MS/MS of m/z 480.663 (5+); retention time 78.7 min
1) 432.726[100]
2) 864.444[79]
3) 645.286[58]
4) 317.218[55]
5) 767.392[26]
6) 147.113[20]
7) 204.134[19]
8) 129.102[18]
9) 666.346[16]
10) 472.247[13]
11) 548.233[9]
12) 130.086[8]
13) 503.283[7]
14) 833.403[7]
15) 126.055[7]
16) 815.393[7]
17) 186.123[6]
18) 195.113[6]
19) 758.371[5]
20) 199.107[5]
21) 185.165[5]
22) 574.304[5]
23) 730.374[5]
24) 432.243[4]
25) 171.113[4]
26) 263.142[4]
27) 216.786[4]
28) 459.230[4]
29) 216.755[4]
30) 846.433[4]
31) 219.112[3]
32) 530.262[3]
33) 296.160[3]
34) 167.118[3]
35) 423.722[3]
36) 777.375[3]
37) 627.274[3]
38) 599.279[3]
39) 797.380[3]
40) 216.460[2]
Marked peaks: 129.102 [y1-H2O]; 130.086 [y1-NH3]; 147.113 [y1]; 185.165 [a2]; 574.304 [y9(2+)]
Top hit: VLLRPQTSEEVSQILRHCYK
Match confidence: 60%
Next best: none in contention

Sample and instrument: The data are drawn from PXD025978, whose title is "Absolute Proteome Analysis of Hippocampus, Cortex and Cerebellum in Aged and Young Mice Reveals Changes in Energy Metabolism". The sample under study is from Mus musculus. Label-free total protein approach proteomics comparing young (1 month) and aged (22 month) mouse brains. Hippocampus, frontal cortex and cerebellum from five animals per age group were analysed to assess age-related changes in energy metabolism and neurotransmission proteins. Sample details: strain: C57BL/10J; extract: SDS lysate, MED FASP LysC and trypsin digest. Protease for the digest: trypsin. Instrument: Q Exactive HF, HCD.